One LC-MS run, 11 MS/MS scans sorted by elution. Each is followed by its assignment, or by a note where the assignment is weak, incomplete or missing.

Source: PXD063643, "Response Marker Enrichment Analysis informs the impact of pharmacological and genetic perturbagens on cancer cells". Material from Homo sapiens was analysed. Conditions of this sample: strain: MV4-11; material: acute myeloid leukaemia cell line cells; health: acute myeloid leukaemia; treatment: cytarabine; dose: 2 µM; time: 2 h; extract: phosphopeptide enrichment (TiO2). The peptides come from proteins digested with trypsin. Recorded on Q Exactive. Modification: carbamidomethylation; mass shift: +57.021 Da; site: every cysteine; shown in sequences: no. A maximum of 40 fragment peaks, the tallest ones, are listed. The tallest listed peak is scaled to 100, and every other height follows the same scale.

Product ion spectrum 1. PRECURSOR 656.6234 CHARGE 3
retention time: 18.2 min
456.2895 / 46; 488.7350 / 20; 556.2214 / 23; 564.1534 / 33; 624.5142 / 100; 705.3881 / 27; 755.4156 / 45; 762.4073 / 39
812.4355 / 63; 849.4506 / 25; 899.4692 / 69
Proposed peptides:
1. SHHAPMS[Phospho]PGSSGGGGQPLAR (35%)
2. S[Phospho]HHAPMSPGSSGGGGQPLAR (15%)
The fragments leave the site open.
Ions assigned, taking the likeliest candidate: y10 = 899.47, y9 = 812.44, y4 = 456.29, y8 = 755.42

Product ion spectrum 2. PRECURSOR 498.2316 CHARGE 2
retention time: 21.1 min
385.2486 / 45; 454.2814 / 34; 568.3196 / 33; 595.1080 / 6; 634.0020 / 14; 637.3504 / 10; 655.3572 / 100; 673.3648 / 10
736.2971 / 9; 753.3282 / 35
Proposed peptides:
1. ELSNS[Phospho]PLR (95%)
Share of listed intensity explained: 86%
Cleavages seen: 2 of 7
Ions assigned: y6-H3PO4 = 655.36, y3 = 385.25, y6 = 753.33, y4-H3PO4 = 454.28, y5-H3PO4 = 568.32, y6-NH3 = 736.30

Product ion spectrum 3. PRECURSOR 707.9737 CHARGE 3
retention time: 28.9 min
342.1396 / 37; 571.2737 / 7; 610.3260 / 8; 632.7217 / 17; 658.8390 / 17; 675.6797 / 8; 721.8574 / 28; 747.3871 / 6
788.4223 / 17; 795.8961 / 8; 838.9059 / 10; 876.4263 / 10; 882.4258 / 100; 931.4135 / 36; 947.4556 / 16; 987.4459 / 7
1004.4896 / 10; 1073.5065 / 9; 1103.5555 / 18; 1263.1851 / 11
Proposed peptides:
1. MESSFGS[Phospho]PSKQESSESLPK (90%)
Share of listed intensity explained: 57%
Cleavages seen: 5 of 18
Ions assigned: y17-H3PO4(2+) = 882.43, y17(2+) = 931.41, y14-H3PO4(2+) = 721.86, y12(2+) = 658.84, y16-H3PO4(2+) = 838.91, y8 = 876.43, y9 = 1004.49, y7 = 747.39

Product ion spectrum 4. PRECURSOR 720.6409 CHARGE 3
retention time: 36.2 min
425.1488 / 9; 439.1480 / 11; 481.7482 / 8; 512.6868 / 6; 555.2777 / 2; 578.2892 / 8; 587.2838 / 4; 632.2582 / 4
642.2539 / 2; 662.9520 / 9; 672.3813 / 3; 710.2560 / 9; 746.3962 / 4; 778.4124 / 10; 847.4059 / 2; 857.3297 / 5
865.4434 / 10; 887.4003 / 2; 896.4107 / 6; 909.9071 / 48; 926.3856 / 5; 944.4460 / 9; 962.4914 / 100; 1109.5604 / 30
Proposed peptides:
1. SS[Phospho]PSTENMHFPSSISSQTR (40%)
2. SSPS[Phospho]TENMHFPSSISSQTR (25%)
3. SSPST[Phospho]ENMHFPSSISSQTR (15%)
4. S[Phospho]SPSTENMHFPSSISSQTR (5%)
The fragments leave the site open.
Ions assigned, taking the likeliest candidate: y9 = 962.49, y10 = 1109.56, y8 = 865.44, y7 = 778.41, y17-H2O(2+) = 944.45, y5 = 578.29, y9(2+) = 481.75, y16-NH3(2+) = 896.41, y10(2+) = 555.28

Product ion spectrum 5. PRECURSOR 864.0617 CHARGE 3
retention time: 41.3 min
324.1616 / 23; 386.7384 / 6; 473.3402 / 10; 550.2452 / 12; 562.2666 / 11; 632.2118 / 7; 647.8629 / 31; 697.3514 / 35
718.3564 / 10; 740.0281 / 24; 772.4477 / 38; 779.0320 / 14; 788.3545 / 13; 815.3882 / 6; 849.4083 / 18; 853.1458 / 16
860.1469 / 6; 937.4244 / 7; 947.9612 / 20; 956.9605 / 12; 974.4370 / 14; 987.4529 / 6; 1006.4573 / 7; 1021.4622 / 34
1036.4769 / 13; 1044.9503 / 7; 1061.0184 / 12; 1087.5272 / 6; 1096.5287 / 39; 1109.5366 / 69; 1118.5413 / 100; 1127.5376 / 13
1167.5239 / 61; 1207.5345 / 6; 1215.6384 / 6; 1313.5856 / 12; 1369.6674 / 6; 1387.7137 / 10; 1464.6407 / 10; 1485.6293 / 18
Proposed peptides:
1. QQPPEPEWIGDGESTS[Phospho]PSDKVVK (75%)
2. QQPPEPEWIGDGES[Phospho]TSPSDKVVK (10%)
3. QQPPEPEWIGDGEST[Phospho]SPSDKVVK (5%)
The fragments leave the site open.
Ions assigned, taking the likeliest candidate: y21-H3PO4(2+) = 1118.54, y21(2+) = 1167.52, y7 = 772.45, y14 = 1485.63, b8-H2O = 974.44, y10 = 1127.54, b7-H2O = 788.35, y18-H3PO4(2+) = 956.96, internal-PPEPE = 550.25, y12 = 1313.59, b5-H2O = 562.27, y4 = 473.34, b9-H2O = 1087.53

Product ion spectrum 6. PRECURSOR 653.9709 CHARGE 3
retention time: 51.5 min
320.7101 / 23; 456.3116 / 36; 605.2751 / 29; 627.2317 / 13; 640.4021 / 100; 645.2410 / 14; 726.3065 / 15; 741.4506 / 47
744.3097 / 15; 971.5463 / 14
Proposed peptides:
1. ANSTSDS[Phospho]VFTETPSPVLK (30%)
2. ANSTS[Phospho]DSVFTETPSPVLK (25%)
3. ANS[Phospho]TSDSVFTETPSPVLK (20%)
4. ANST[Phospho]SDSVFTETPSPVLK (15%)
The fragments leave the site open.
Ions assigned, taking the likeliest candidate: y6 = 640.40, y7 = 741.45, y4 = 456.31, y6(2+) = 320.71, b8-H3PO4 = 744.31, y9 = 971.55, b7-H3PO4 = 645.24

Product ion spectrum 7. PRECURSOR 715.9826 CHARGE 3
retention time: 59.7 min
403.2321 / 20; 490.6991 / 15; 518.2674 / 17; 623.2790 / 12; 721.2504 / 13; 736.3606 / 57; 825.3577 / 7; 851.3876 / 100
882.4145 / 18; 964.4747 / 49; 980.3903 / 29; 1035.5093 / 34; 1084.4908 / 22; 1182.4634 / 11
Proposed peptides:
1. MKPAGS[Phospho]VNDMALDAFDLDR (90%)
Share of listed intensity explained: 88%
Cleavages seen: 6 of 18
Ions assigned: y7 = 851.39, y6 = 736.36, y8 = 964.47, y9 = 1035.51, b9 = 980.39, b11-H3PO4 = 1084.49, y3 = 403.23, b9-H3PO4 = 882.41, b9(2+) = 490.70, b11 = 1182.46

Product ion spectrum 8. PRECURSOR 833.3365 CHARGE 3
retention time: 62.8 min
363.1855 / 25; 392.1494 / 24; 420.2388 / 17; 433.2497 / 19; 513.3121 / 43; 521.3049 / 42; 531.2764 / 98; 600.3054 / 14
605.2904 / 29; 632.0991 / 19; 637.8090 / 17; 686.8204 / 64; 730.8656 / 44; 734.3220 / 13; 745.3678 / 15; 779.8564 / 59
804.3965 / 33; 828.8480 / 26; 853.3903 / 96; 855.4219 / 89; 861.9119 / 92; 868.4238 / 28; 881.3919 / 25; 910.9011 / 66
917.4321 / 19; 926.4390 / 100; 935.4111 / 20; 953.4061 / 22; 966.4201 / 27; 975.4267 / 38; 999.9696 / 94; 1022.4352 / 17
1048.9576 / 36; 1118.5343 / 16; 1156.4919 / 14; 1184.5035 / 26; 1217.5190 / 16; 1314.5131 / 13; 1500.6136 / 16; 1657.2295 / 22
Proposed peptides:
1. SSEFEDFWRPPS[Phospho]PSAS[Phospho]PASEK (95%)
Share of listed intensity explained: 48%
Cleavages seen: 5 of 20
Ions assigned: y5 = 531.28, y15-H3PO4(2+) = 853.39, y9-H3PO4 = 855.42, y16-H3PO4(2+) = 910.90, y13-H3PO4(2+) = 686.82, y14-H3PO4(2+) = 779.86, y17-H3PO4(2+) = 975.43, y18-H3PO4(2+) = 1048.96, b9 = 1184.50, y14(2+) = 828.85, y3 = 363.19, internal-FED = 392.15, y9 = 953.41, y10-H3PO4 = 1022.44, y6-H3PO4 = 600.31, y12 = 1314.51

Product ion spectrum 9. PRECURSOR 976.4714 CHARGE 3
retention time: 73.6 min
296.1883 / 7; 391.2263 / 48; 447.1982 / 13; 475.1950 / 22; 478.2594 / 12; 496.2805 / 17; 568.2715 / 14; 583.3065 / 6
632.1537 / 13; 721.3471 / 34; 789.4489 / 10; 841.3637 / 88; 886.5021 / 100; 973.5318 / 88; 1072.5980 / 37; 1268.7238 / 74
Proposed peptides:
1. DSAAPS[Phospho]PIPGADNLSADPVVSPPTSIPFK (65%)
2. DS[Phospho]AAPSPIPGADNLSADPVVSPPTSIPFK (15%)
3. DSAAPSPIPGADNLS[Phospho]ADPVVSPPTSIPFK (10%)
The fragments leave the site open.
Ions assigned, taking the likeliest candidate: y8 = 886.50, y9 = 973.53, y12 = 1268.72, y10 = 1072.60, b8-H3PO4 = 721.35, internal-PS[Phospho]PI = 475.20, internal-PGADNL = 568.27, y9-H2O(2+) = 478.26, y7 = 789.45

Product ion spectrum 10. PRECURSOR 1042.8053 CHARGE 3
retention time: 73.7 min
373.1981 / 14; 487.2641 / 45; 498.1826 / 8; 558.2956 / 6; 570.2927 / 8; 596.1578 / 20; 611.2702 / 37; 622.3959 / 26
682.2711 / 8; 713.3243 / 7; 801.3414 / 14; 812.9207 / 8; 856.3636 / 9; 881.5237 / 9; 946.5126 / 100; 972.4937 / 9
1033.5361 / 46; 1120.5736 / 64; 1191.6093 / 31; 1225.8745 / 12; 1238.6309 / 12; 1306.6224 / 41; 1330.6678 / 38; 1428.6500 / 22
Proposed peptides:
1. SDS[Phospho]PEIPFQAAAGPSDGLDASSPGNSFVGLR (75%)
2. S[Phospho]DSPEIPFQAAAGPSDGLDASSPGNSFVGLR (10%)
The fragments leave the site open.
Ions assigned, taking the likeliest candidate: y9 = 946.51, y11 = 1120.57, y10 = 1033.54, y13 = 1306.62, y27(2+) = 1330.67, b6-H3PO4 = 611.27, y12 = 1191.61, b5 = 596.16, b5-H3PO4 = 498.18

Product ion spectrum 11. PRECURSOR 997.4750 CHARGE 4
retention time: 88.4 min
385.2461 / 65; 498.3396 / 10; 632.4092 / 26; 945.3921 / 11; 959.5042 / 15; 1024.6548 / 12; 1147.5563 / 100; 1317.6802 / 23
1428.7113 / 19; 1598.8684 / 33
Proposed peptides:
1. GLVGGQEEASQEAGLPAGAGPS[Phospho]PTFPALGIGMDSCVIPLR (40%)
2. GLVGGQEEAS[Phospho]QEAGLPAGAGPSPTFPALGIGMDSCVIPLR (10%)
3. GLVGGQEEASQEAGLPAGAGPSPT[Phospho]FPALGIGMDSCVIPLR (5%)
The fragments leave the site open.
Ions assigned, taking the likeliest candidate: y10 = 1147.56, y15 = 1598.87, y12 = 1317.68, y8 = 959.50, y4 = 498.34